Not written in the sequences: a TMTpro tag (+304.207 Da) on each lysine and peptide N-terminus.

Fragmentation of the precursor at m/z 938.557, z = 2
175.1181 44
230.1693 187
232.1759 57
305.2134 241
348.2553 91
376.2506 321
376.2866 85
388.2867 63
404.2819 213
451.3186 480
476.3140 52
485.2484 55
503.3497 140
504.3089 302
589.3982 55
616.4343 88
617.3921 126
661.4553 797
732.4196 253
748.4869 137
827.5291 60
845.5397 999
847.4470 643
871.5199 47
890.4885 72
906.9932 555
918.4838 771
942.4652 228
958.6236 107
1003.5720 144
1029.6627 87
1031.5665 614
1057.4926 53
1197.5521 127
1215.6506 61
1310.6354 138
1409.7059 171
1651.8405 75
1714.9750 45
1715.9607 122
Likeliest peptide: AQLDDALPSPLK
Assignment confidence: high, 99%
Molecular formula: C72[13C]14H144N16[15N]4O25 | Share of listed intensity explained: 72% | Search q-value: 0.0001 | Source protein: Nesprin-2 (Syne2, Q6ZWQ0) | Precursor neutral mass: 1875.099 Da
Peak identities:
175.1181 44 ?
230.1693 187 ?
232.1759 57 ?
305.2134 241 cleaved tag
348.2553 91 a1
376.2506 321 b1
376.2866 85 ?
388.2867 63 ?
404.2819 213 ?
451.3186 480 y1
476.3140 52 a2
485.2484 55 ?
503.3497 140 ?
504.3089 302 b2
589.3982 55 a3
616.4343 88 ?
617.3921 126 b3
661.4553 797 y3
732.4196 253 b4
748.4869 137 y4
827.5291 60 y5-H2O
845.5397 999 y5
847.4470 643 b5
871.5199 47 ?
890.4885 72 a6
906.9932 555 ?
918.4838 771 b6
942.4652 228 ?
958.6236 107 y6
1003.5720 144 a7
1029.6627 87 y7
1031.5665 614 b7
1057.4926 53 ?
1197.5521 127 ?
1215.6506 61 b9
1310.6354 138 ?
1409.7059 171 ?
1651.8405 75 ?
1714.9750 45 ?
1715.9607 122 ?

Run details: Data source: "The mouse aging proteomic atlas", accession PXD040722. Sample organism: Mus musculus. Sample conditions: strain: C57BL/6J; genotype: wild type; mixed in run: ages 6, 15, 24 and 30 months. The protease used was trypsin. Acquisition instrument: Orbitrap Fusion Lumos.